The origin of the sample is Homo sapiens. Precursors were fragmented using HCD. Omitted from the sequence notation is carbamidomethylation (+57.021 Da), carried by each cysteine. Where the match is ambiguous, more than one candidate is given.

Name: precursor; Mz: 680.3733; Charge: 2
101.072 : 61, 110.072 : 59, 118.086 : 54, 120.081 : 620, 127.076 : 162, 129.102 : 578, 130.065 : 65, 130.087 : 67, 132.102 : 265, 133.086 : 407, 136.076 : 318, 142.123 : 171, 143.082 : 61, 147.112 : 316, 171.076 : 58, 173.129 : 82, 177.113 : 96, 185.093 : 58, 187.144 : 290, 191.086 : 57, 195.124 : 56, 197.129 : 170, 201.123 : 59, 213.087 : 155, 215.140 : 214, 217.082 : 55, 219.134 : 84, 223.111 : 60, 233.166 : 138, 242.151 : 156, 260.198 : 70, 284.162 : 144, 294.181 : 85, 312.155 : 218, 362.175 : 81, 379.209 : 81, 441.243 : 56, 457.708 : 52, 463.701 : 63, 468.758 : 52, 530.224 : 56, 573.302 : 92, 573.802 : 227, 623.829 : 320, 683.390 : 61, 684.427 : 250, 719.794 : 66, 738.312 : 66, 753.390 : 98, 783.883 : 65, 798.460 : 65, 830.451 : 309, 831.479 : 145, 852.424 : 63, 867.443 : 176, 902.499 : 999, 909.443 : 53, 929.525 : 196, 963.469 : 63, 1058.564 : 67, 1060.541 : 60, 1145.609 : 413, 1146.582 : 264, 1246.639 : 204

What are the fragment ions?
147.112 -> y1+, 294.181 -> y2+, 441.243 -> y3+, 683.390 -> y5+, 830.451 -> y6+, 929.525 -> y7+, 1058.564 -> y8+, 1145.609 -> y9+, 573.302 -> y9++, 1246.639 -> y10+, 623.829 -> y10++, 215.140 -> b2+, 129.102 -> y1-H2O+, 130.087 -> y1-NH3+, 197.129 -> b2-H2O+, 284.162 -> b3-H2O+, 187.144 -> a2+, 120.081 -> Imm-F

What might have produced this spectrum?
ITSEVFNKFFK (99%)

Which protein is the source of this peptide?
FACT complex subunit SPT16 (SUPT16H, Q9Y5B9), residues 189 to 199.

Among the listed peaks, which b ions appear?
b2.